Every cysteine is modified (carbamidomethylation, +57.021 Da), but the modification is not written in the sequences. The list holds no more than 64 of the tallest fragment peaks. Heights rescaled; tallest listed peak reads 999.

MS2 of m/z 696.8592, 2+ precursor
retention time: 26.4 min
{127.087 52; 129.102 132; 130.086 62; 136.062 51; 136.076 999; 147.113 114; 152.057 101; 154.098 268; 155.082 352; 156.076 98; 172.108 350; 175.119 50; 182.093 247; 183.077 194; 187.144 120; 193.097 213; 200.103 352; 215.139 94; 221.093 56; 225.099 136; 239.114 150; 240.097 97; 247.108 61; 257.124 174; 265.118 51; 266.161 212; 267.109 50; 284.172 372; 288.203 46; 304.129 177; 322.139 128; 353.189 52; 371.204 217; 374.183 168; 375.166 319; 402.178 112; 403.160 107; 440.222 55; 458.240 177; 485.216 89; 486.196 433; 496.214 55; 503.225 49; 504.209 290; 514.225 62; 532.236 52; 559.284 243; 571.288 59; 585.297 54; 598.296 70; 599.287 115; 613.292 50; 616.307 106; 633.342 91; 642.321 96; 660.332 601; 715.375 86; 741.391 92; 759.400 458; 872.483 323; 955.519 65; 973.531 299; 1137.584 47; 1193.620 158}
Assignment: QAGYTLVTTSSHK (secure, 99%)
Monoisotopic mass: 1391.7045 Da
Error: -0.5 ppm
Explained intensity: 74%
Cleavages seen: 11 of 12
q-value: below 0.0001
Species: Proteus mirabilis
Observed mass: 1391.704 Da
Order not shown by the fragments: Q1-A2
Fragment matches:
{127.087 52 unassigned; 129.102 132 y1-H2O; 130.086 62 y1-NH3; 136.062 51 unassigned; 136.076 999 immonium Y; 147.113 114 y1; 152.057 101 unassigned; 154.098 268 unassigned; 155.082 352 unassigned; 156.076 98 unassigned; 172.108 350 a2; 175.119 50 unassigned; 182.093 247 b2-H2O; 183.077 194 b2-NH3; 187.144 120 int. TL-CO; 193.097 213 int. GY-CO; 200.103 352 b2; 215.139 94 int. TL; 221.093 56 int. GY; 225.099 136 int. SH; 239.114 150 b3-H2O; 240.097 97 b3-NH3; 247.108 61 int. YT-H2O; 257.124 174 b3; 265.118 51 int. YT; 266.161 212 y2-H2O; 267.109 50 unassigned; 284.172 372 y2; 288.203 46 unassigned; 304.129 177 int. GYT-H2O; 322.139 128 int. GYT; 353.189 52 unassigned; 371.204 217 y3; 374.183 168 unassigned; 375.166 319 unassigned; 402.178 112 b4-H2O; 403.160 107 b4-NH3; 440.222 55 y4-H2O; 458.240 177 y4; 485.216 89 unassigned; 486.196 433 unassigned; 496.214 55 unassigned; 503.225 49 b5-H2O; 504.209 290 b5-NH3; 514.225 62 unassigned; 532.236 52 unassigned; 559.284 243 y5; 571.288 59 unassigned; 585.297 54 unassigned; 598.296 70 unassigned; 599.287 115 unassigned; 613.292 50 unassigned; 616.307 106 b6-H2O; 633.342 91 unassigned; 642.321 96 y6-H2O; 660.332 601 y6; 715.375 86 b7-H2O; 741.391 92 y7-H2O; 759.400 458 y7; 872.483 323 y8; 955.519 65 y9-H2O; 973.531 299 y9; 1137.584 47 unassigned; 1193.620 158 y11}

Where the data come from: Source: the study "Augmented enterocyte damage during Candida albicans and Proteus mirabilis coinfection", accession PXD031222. Organisms in this study: Candida albicans and Proteus mirabilis HI4320. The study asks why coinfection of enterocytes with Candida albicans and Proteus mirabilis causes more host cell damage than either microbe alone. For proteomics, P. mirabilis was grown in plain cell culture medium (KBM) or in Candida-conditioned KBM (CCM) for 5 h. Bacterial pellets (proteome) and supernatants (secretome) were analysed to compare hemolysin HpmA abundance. Sample details: strain: HI4320; medium: KBM cell culture medium; treatment: none (unconditioned medium); time: 5 h. The proteins had been digested by trypsin. Instrument used: Q Exactive HF.